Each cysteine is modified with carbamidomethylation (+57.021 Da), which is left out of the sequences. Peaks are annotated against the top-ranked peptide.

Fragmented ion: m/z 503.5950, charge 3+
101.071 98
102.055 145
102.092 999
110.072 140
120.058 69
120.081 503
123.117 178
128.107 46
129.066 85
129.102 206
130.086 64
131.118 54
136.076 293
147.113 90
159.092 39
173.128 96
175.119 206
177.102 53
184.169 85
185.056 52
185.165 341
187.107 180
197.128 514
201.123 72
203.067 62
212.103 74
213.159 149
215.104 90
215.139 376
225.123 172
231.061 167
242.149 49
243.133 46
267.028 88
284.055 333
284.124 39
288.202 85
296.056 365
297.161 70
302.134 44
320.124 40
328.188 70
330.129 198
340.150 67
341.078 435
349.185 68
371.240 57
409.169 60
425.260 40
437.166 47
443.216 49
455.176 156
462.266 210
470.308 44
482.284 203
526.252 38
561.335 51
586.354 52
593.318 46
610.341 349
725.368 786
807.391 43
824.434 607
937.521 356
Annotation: 175.119 -> y1 +R, 288.202 -> y2 +L, 425.260 -> y3 +H, 482.284 -> y4 +G, 610.341 -> y5 +Q, 725.368 -> y6 +D, 824.434 -> y7 +V, 937.521 -> y8 +L, 243.133 -> b2 +EL, 593.318 -> y5-NH3, 297.161 -> y5-NH3²⁺, 225.123 -> b2-H2O, 340.150 -> b3-H2O, 455.176 -> b4-H2O, 102.055 -> a1, 215.139 -> a2, 328.188 -> DVL internal, 330.129 -> DDV internal, 443.216 -> LDDV internal, 101.071 -> imm(Q), 110.072 -> imm(H)
Rank 1: ELDDVLVDQGHLR
Match confidence: very high
Modifications: none | Molecular formula: C64H105N19O23 | Monoisotopic mass: 1507.7631 Da | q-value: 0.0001 | Protein match: Myosin-9a isoform X1 (myh9a, A0A8M2BD16) | Taxon: Danio rerio | Residues whose order the peaks leave open: E1-L2, D3-V5

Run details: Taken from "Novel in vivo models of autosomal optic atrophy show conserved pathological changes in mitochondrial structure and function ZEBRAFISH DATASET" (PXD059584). The sample material stems from Danio rerio. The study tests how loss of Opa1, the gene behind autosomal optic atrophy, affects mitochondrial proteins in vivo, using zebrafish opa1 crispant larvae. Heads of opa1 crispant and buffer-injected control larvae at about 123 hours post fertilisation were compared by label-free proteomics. 25 larval heads lysed in LYSE buffer with beads and sonication; iST kit (PreOmics) digestion; C18 nano-LC (Ultimate 3000 RSLCnano) on Q Exactive, HCD; MaxQuant label-free quantification. Digestion was done with trypsin. Instrument | Q Exactive. Multiply charged fragments may be listed at their singly charged m/z, since the data were charge-deconvoluted.